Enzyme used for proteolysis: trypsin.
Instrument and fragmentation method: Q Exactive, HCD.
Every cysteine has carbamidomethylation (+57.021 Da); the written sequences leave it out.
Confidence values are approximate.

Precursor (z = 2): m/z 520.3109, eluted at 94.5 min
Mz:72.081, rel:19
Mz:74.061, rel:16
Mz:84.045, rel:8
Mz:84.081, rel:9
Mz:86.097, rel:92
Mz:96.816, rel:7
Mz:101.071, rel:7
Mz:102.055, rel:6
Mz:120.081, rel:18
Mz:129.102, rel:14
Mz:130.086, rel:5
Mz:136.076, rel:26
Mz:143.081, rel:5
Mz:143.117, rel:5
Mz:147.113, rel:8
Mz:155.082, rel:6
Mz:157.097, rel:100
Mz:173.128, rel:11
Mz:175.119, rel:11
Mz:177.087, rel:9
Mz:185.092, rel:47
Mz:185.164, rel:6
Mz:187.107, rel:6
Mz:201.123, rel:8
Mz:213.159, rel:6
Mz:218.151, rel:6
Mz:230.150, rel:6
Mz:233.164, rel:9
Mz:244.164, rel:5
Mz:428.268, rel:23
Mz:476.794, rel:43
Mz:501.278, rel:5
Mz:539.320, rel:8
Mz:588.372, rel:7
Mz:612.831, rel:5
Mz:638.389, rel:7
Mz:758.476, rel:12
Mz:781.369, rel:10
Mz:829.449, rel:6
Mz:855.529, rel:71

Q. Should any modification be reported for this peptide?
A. No, none to report.

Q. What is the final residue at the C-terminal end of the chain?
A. Lysine, i.e. K.

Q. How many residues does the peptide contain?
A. The peptide is 11 residues long.

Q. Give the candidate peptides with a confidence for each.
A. SPPGLTVAVAK
Estimated confidence: secure, 99%

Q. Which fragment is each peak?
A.
mz,ion
147.11,y(1)+
218.15,y(2)+
244.16,y(5)++
588.37,y(6)+
758.48,y(8)+
855.53,y(9)+
428.27,y(9)++
476.79,y(10)++
185.09,b(2)+
129.10,y(1)-H2O+
130.09,y(1)-NH3+
201.12,y(2)-NH3+
157.10,a(2)+
155.08,PG internal
539.32,PGLTVA internal
72.08,Imm-V
74.06,Imm-T
84.08,Imm-K-NH3
86.10,Imm-L/I

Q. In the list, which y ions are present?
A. y1, y2, y5, y6, y8, y9 and y10.

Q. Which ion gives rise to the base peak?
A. m/z: 157.097 | Ion: a(2)+ | Description: the first 2 residues (SP), charge 1+, minus CO

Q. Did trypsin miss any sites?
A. Count: 0.